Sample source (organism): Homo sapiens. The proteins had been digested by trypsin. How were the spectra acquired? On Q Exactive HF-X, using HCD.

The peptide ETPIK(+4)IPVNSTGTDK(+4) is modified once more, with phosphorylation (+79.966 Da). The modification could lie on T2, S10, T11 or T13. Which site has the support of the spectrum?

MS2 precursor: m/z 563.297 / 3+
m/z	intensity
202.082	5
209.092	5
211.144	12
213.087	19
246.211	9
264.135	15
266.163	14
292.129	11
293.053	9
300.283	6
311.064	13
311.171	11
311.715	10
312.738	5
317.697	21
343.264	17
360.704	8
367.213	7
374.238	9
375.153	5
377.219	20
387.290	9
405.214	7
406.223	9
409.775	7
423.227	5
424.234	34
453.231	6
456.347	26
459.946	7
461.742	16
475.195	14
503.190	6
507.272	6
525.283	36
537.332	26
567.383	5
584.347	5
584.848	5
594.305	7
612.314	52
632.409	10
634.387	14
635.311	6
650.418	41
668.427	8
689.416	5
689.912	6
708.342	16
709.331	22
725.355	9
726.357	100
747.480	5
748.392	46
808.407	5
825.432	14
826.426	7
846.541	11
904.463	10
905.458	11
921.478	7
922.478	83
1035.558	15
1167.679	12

With the modification at T2, the peptide reads ET(ph)PIK(+4)IPVNSTGTDK(+4). ion(s): y6 at 612.314, y7 at 726.357 and y9 at 922.478 | fits: T2 | does not fit: S10. The ions y6 at 612.314, y7 at 726.357 and y9 at 922.478 fit T2 and not T11. y6 at 612.314, y7 at 726.357 and y9 at 922.478 can be matched with the modification on T2, but not with it on T13.

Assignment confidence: 99%
Fragment assignments:
y7	726.357
y9	922.478
y6	612.314
b6-H2O	748.392
y5	525.283
y4	424.234
PIK(+4)I internal	456.347
y7-NH3	709.331
b2-H3PO4	213.087
PIK(+4) internal	343.264
y9^2	461.742
y7-H2O	708.342
y10	1035.558
y8	825.432
y2	266.163
b2	311.064
PI internal	211.144
y11	1167.679
PVN internal	311.171
y9-NH3	905.458
y9-H2O	904.463
IK(+4) internal	246.211
b2-H2O	293.053
y4-H2O	406.223
b6-H3PO4	668.427
y3	367.213
y13^3	459.946
y6-H2O	594.305
b5-H2O	635.311
y9-NH3^2	453.231
b4-H2O	503.190
y5-H2O	507.272
y13^2+i	689.912
y13^2	689.416
b4-H3PO4	423.227
NS internal	202.082
y11^2+i	584.848
y11^2	584.347
y8-NH3	808.407
TGTD internal	375.153